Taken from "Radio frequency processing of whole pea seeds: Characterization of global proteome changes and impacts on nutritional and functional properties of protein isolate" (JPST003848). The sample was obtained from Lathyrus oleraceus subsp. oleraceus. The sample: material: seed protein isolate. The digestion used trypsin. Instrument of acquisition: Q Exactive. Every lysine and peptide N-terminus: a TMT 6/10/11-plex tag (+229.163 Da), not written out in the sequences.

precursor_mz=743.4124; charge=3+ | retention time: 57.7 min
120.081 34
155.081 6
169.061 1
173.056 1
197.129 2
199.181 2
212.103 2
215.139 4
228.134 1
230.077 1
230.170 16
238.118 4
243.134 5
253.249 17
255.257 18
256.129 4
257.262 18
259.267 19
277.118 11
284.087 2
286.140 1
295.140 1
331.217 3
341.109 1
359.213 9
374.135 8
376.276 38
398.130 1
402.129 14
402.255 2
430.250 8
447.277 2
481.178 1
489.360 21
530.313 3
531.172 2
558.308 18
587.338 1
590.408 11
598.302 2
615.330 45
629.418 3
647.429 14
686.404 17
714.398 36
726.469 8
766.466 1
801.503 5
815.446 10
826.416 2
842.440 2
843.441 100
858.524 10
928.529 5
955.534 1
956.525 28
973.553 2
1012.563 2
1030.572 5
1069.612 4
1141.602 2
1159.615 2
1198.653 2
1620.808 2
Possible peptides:
1. EAQGVEIIEGN(deam)GGPGTIK [very high, 99%]
Monoisotopic mass: 2227.2102 Da; Mass error: +2.3 ppm; Matched intensity: 75%; Backbone bonds with an ion: 16 of 17; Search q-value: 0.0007; Residues whose order the peaks leave open: G13-P14
Annotation:
- GP internal, 155.081
- GN(deam) internal, 173.056
- TI-H2O internal, 197.129
- GGP internal, 212.103
- TI internal, 215.139
- GN(deam)G internal, 230.077
- whole tag, 230.170
- PGT-H2O internal, 238.118
- EI internal, 243.134
- PGT internal, 256.129
- GVE internal, 286.140
- a1, 331.217
- b1, 359.213
- y1, 376.276
- a2, 402.255
- b2, 430.250
- y2, 489.360
- a3, 530.313
- b3, 558.308
- a4, 587.338
- y3, 590.408
- b4-NH3, 598.302
- b4, 615.330
- y4-H2O, 629.418
- y4, 647.429
- a5, 686.404
- b5, 714.398
- y5-H2O, 726.469
- y6, 801.503
- a6, 815.446
- b6-NH3, 826.416
- b6, 843.441
- y7, 858.524
- a7, 928.529
- y8-H2O, 955.534
- b7, 956.525
- y8, 973.553
- y9-H2O, 1012.563
- y9, 1030.572
- b8, 1069.612
- y10-H2O, 1141.602
- y10, 1159.615
- b9, 1198.653
- b15-H2O, 1620.808